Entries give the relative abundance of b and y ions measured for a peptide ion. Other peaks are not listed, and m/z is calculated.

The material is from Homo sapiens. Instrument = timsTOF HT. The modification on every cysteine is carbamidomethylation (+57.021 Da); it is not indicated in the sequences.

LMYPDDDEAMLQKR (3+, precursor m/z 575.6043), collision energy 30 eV
245.132	31	b2
431.272	21	y3
495.755	31	y8 2+
544.357	50	y4
610.782	26	y10 2+
620.275	12	b5
659.309	100	y11 2+
675.397	36	y5
740.840	17	y12 2+
746.434	18	y6
806.361	34	y13 2+
850.329	24	b7
875.477	21	y7
990.504	14	y8
1105.531	16	y9
1220.558	18	y10

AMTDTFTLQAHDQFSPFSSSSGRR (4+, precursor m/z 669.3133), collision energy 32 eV
419.159	23	b4
490.749	26	y9 2+
520.207	48	b5
534.265	53	y10 2+
671.829	68	y12 2+
729.342	54	y13 2+
797.871	100	y14 2+
833.390	40	y15 2+
897.419	59	y16 2+
953.961	49	y17 2+
1004.485	77	y18 2+
1078.019	63	y19 2+
1236.581	53	y22 2+

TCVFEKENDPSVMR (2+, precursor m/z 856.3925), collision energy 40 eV
262.086	38	b2
361.154	23	b3
508.222	10	b4
589.313	100	y5
704.340	28	y6
765.360	24	b6
818.383	30	y7
894.403	7	b7
947.425	16	y8
1008.445	21	b8
1075.520	13	y9
1123.472	35	b9
1204.563	22	y10
1307.557	21	b11
1351.631	11	y11
1406.626	27	b12

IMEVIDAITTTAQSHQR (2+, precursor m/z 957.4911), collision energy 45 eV
245.132	100	b2
374.174	77	b3
473.243	43	b4
527.268	74	y4
586.327	30	b5
655.327	36	y5
726.364	38	y6
772.391	21	b7
827.412	18	y7
928.460	30	y8
986.523	63	b9
1029.507	34	y9
1213.628	37	y11
1328.655	39	y12
1441.739	31	y13

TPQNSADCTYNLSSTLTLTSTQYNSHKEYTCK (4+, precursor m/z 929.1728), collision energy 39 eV
528.241	67	b5
599.278	44	b6
779.851	49	y12 2+
828.392	30	y6
873.891	100	y14 2+
930.433	44	y15 2+
975.384	32	b9
980.957	42	y16 2+
1131.539	53	y19 2+
1138.447	49	b10
1175.055	86	y20 2+
1252.490	20	b11
1288.619	31	y22 2+

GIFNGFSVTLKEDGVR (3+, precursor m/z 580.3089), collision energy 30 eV
446.236	69	y4
575.278	60	y5
703.373	100	y6
711.373	56	y13 2+
784.907	50	y14 2+
816.457	55	y7
917.505	30	y8
1103.605	34	y10
1307.695	48	y12

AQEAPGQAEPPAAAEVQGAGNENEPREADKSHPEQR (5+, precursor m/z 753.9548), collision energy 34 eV
400.183	29	b4
529.273	52	y4
554.257	58	b6
682.315	58	b7
725.363	17	y12 2+
753.353	24	b8
753.364	100	y6
881.459	49	y7
882.395	61	b9
996.960	66	y17 2+
1060.989	50	y19 2+